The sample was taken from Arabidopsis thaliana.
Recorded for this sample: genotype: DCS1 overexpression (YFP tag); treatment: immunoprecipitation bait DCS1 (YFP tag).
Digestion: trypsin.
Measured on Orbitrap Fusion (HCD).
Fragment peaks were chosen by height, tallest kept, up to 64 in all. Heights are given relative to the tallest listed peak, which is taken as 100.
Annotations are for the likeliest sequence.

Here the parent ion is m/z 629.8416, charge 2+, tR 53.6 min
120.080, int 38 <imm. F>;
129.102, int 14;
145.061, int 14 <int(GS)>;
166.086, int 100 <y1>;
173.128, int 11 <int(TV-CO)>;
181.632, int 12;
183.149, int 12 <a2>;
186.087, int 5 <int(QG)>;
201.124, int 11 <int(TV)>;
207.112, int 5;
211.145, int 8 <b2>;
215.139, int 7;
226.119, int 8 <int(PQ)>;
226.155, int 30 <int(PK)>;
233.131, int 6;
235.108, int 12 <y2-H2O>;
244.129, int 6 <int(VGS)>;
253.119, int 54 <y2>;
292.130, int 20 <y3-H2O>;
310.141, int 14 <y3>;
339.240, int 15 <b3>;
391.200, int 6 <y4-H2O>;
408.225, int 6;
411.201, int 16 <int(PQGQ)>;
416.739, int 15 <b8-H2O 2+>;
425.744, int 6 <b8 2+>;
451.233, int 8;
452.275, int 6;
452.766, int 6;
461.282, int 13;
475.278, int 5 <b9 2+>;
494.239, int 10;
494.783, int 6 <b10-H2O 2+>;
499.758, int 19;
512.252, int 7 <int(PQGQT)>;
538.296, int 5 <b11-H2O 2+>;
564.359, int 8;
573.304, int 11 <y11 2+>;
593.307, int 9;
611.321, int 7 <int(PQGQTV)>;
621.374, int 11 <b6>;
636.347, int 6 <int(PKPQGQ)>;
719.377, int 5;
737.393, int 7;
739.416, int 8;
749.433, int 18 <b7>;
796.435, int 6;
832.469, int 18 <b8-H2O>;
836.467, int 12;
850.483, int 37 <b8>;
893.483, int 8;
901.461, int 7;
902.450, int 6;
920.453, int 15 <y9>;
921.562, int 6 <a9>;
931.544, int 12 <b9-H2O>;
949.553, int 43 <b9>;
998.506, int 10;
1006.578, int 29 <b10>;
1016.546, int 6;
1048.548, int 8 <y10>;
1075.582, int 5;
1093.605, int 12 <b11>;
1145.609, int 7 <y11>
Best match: LPKPQGQTVGSF
Confidence: 99%
Elemental formula: C57H91N15O17; Calculated mass: 1257.6717 Da; Explained intensity: 76%; Bonds covered: 9 of 11; Precursor neutral mass: 1257.669 Da; Termini: one end was not made by the enzyme